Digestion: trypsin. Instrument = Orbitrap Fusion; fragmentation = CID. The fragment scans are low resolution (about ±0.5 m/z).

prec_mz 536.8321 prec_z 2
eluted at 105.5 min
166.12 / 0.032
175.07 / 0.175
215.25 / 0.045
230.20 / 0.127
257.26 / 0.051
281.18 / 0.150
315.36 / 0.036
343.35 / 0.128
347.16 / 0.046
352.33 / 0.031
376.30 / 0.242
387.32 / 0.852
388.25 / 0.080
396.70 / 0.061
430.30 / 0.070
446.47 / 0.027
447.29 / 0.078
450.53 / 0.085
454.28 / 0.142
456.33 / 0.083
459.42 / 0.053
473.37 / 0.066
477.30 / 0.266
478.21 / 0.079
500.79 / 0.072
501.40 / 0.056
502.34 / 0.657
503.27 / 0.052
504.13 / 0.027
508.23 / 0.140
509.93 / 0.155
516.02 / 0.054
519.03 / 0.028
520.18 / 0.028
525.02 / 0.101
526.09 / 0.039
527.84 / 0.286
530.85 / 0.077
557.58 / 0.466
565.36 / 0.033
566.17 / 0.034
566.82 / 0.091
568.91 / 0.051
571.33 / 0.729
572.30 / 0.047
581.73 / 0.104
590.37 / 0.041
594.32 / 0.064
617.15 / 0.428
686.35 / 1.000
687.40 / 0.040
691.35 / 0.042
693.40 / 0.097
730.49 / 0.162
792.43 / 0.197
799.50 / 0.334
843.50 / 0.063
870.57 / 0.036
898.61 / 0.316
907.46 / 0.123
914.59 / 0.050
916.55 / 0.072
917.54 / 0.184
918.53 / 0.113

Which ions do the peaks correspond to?
y1 at 175.07, y2-NH3 at 257.26, a1 at 315.36, b1 at 343.35, y3 at 387.32, y3 isotope at 388.25, b2 at 456.33, y4 at 502.34, y4 isotope at 503.27, precursor-H2O++ at 527.84, b3 at 571.33, b3 isotope at 572.30, y5 at 617.15, b4 at 686.35, b4 isotope at 687.40, y6 at 730.49, b5 at 799.50, a6 at 870.57, b6 at 898.61

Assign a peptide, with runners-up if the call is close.
(tmt)-LIDDLVR
Match confidence: 99%

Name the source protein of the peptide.
DNA replication licensing factor MCM5 (PAPYR_8296, A0ABQ8UGL9), residues 473 to 479.